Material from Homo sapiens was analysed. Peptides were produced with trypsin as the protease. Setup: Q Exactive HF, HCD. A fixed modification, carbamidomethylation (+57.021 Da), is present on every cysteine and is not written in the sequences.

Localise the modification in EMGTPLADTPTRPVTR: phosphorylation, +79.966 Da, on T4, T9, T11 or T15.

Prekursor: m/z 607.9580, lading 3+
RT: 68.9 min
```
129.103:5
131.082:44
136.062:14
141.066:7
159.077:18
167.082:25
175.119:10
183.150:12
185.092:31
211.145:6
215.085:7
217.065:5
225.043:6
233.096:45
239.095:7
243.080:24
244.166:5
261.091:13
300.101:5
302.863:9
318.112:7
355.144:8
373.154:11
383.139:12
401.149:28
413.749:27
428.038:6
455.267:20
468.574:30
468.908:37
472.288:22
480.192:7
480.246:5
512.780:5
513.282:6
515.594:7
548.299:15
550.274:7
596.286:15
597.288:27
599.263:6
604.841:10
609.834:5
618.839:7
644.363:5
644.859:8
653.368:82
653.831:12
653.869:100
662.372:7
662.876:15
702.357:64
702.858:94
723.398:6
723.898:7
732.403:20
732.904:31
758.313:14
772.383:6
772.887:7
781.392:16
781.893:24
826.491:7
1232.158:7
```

T9 accounts for y7++ at 413.749 and y7 at 826.491, which T11 cannot do. Checked against y10++ at 597.288, y11++ at 653.831 and y12++ at 702.357: T9 fits, no fit for T4. The observation of y7++ at 413.749, y4 at 472.288 and y7 at 826.491 is consistent with T9 and inconsistent with T15. T9 is the site: EMGTPLADT(ph)PTRPVTR.

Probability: 99%
Fragment ions: int GT-CO (131.082) | int GT-H2O (141.066) | int GT (159.077) | y1 (175.119) | int PL-CO (183.150) | int PL (211.145) | a2 (233.096) | b2-H2O (243.080) | b2 (261.091) | b3-H2O (300.101) | b3 (318.112) | b4-H2O (401.149) | y7++ (413.749) | y4 (472.288) | y9-H3PO4++ (512.780) | y9-H3PO4++ iso1 (513.282) | y10-H3PO4++ (548.299) | y10++ (597.288) | y11-H3PO4++ (604.841) | y12-H3PO4++ (653.368) | y11++ (653.831) | y12-H3PO4++ iso1 (653.869) | y12++ (702.357) | y12++ iso1 (702.858) | y14-H3PO4++ (732.403) | y14-H3PO4++ iso1 (732.904) | y14-H2O++ (772.383) | y14-H2O++ iso1 (772.887) | y14++ (781.392) | y14++ iso1 (781.893) | y7 (826.491)